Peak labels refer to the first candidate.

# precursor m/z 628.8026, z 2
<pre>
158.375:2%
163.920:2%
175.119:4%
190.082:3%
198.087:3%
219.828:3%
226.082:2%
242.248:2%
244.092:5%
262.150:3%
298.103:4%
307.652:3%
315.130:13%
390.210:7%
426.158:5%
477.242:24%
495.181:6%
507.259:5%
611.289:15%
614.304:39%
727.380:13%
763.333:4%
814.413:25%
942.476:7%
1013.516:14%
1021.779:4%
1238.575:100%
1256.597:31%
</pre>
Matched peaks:
y1: 175.119
y2: 262.150
y4: 390.210
y5: 477.242
y6: 614.304
y6²⁺: 307.652
y7: 727.380
y8: 814.413
y9: 942.476
y10: 1013.516
y10²⁺: 507.259
b2: 244.092
b3: 315.130
b2-H2O: 226.082
b3-NH3: 298.103
b4-NH3: 426.158
b7-NH3: 763.333
precursor: 1256.597
Peptide candidates:
  QDAQSLHSGASR 99%
Elemental formula: C49H81N19O20
Monoisotopic mass: 1255.5905 Da
Error: +0.1 ppm
Matched intensity: 60%
Cleavages seen: 9 of 11
From protein: Serine/threonine-protein kinase/endoribonuclease IRE2 (ERN2, Q76MJ5)
Protein's organism: Homo sapiens
Observed mass: 1255.591 Da
Stretches of unproven order: Q1-D2, G9-A10

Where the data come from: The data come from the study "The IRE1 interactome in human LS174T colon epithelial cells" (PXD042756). Derived from Homo sapiens. Sample conditions: strain: LS174T; material: colon epithelial cell line. Digestion protease: trypsin. The data come from Q Exactive. These are deconvoluted peaks, so an ion of higher charge, the precursor included, can appear at its 1+ m/z.